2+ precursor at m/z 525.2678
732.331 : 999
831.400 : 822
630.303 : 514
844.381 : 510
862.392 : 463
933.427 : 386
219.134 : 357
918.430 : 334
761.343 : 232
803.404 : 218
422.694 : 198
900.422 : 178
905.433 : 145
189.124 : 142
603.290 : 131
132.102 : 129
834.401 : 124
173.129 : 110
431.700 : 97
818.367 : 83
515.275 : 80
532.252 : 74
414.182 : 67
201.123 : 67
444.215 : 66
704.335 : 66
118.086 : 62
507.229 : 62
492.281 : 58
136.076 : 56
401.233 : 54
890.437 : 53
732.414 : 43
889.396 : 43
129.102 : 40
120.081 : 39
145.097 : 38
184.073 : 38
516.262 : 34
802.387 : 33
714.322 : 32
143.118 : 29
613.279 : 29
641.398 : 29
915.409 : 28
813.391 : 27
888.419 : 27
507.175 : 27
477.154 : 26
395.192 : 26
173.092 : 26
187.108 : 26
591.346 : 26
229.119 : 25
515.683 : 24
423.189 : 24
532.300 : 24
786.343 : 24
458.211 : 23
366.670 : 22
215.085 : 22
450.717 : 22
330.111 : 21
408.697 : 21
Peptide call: RPYDAEVSL, probability 0.99
Modifications: none | Calculated monoisotopic mass: 1048.5189 Da | Source protein: Intermembrane lipid transfer protein VPS13D (VPS13D, Q5THJ4) | Protein positions: 990-998 | Taxon: Homo sapiens | Stretches of unproven order: R1-D4
Peaks accounted for: b6 = 732.331, b7 = 831.400, y2 = 219.134, b8 = 918.430, a7 = 803.404, b8-H2O = 900.422, b5 = 603.290, y1 = 132.102, b4 = 532.252, y2-H2O = 201.123, a6 = 704.335, Imm-Y = 136.076, a8 = 890.437, p-H2O++ = 516.262, b6-H2O = 714.322, b7-H2O = 813.391, int(VS) = 187.108, int(EV) = 229.119, b6++ = 366.670, b8-H2O++ = 450.717
Further peaks fit a co-eluting peptide: RLMNDMTAV (2+, m/z 525.76): y1 = 118.086, y2 = 189.124, b3 = 401.233, b4 = 515.275, b5 = 630.303, b6 = 761.343, b7 = 862.392, b8 = 933.427

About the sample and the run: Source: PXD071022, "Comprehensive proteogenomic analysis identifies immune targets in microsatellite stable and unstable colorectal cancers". Organism: Homo sapiens. Experimental condition: material: primary tumor tissue (rectum); clinical group: rectum adenocarcinoma; extract: HLA class I peptides (W6/32 immunoprecipitation). The samples were not digested with a protease. Recorded on Orbitrap Ascend.